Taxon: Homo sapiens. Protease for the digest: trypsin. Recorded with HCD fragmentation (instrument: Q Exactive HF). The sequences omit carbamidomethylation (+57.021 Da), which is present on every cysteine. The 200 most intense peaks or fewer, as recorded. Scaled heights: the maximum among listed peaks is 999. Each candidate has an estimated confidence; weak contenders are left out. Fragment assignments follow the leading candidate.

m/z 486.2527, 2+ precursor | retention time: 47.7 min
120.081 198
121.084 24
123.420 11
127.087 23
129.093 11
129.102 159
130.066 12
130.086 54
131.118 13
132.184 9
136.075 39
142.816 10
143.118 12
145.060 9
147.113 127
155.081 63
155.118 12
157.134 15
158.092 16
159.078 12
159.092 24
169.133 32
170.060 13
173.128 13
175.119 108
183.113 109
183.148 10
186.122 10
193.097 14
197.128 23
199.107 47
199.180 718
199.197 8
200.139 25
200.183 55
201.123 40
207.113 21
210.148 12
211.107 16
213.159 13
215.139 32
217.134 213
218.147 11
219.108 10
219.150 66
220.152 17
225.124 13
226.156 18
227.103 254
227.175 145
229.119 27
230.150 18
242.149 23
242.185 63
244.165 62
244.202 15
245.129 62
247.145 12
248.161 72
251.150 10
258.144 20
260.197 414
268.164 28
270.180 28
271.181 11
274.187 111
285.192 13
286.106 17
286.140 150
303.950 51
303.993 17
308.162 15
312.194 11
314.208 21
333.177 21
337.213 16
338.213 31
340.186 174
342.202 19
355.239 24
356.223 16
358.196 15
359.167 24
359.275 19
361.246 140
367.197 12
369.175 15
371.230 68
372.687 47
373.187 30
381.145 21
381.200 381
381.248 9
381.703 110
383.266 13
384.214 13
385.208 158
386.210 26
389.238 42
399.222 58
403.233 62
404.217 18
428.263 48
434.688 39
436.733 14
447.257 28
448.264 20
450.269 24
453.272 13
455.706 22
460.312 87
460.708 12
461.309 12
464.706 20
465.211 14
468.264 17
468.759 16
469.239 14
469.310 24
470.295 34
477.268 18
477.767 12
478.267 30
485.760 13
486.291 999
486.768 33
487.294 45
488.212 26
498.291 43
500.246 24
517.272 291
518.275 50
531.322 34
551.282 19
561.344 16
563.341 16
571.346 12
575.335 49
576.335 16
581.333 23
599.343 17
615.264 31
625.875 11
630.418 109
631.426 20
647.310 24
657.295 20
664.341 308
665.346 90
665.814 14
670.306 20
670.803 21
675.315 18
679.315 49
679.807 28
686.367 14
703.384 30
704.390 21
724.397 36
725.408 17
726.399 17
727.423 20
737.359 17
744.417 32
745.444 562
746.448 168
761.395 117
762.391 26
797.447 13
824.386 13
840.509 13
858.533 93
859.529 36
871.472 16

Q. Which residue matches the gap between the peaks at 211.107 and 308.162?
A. The gap comes to 97.055. The residue that fits is proline (P), residue mass 97.053.

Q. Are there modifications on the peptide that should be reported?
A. Yes, this peptide has cyclisation to pyroglutamate on the N-terminus.

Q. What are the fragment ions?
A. 175.12: y1, 274.19: y2, 403.23: y3, 517.27: y4, 664.34: y5, 761.40: y6, 381.20: y6^2+, 211.11: b2, 308.16: b3, 158.09: y1-NH3, 500.25: y4-NH3, 647.31: y5-NH3, 372.69: y6-NH3^2+, 193.10: b2-H2O, 183.11: a2, 488.21: PFNE internal, 120.08: F immonium, 121.08: F immonium iso1, 373.19: y6-NH3^2+ iso1, 381.70: y6^2+ iso1, 518.28: y4 iso1, 665.35: y5 iso1

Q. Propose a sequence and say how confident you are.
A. (pyro)-QVPFNEVR (very strong, 99%)
Looks chimeric with: LIDGIVLTK (2+, m/z 486.31): 147.11: y1, 227.18: b2, 248.16: y2, 342.20: b3, 361.25: y3, 399.22: b4, 460.31: y4, 630.42: y6, 745.44: y7, 858.53: y8